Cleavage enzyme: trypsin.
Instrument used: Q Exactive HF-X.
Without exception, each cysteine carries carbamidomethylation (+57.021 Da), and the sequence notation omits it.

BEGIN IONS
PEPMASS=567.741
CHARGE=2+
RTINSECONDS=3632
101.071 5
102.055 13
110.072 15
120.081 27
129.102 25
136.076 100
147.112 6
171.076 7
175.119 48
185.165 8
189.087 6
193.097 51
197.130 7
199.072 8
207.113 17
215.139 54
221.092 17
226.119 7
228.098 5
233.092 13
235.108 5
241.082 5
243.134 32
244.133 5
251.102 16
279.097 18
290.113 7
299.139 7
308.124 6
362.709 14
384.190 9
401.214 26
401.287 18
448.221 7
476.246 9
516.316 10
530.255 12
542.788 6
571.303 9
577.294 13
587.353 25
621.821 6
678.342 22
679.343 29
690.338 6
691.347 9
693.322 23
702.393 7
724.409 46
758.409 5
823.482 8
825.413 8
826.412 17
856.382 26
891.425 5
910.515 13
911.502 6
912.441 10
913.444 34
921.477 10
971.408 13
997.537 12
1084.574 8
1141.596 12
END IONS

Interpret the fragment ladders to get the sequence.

The precursor, m/z 567.741 with charge state 2+, has neutral mass 1133.467 Da.

y series, read from the C-terminus, beginning at water plus a proton (19.018):
y1 175.119: +156.101 = R
y3 401.214: +226.095 = a mass that would fit E + P
y4 530.255: +129.041 = E
y5 693.322: +163.067 = Y
y6 856.382: +163.060 = Y
y7 971.408: +115.026 = D
How far from the last y ion to MH+? 163.07 = Y

These singly charged ions give only part of the sequence: YDYYE(226.095 Da)R.

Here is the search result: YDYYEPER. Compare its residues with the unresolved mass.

- PE: calculated 226.095, observed 226.095
Its calculated mass is 1133.467 Da, and the precursor gives 1133.467.

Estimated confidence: secure
Peaks accounted for:
mz,ion
102.055,E immonium
136.076,Y immonium
175.119,y1
251.102,a2
279.097,b2
384.190,y3-17
401.214,y3
530.255,y4
693.322,y5
856.382,y6
971.408,y7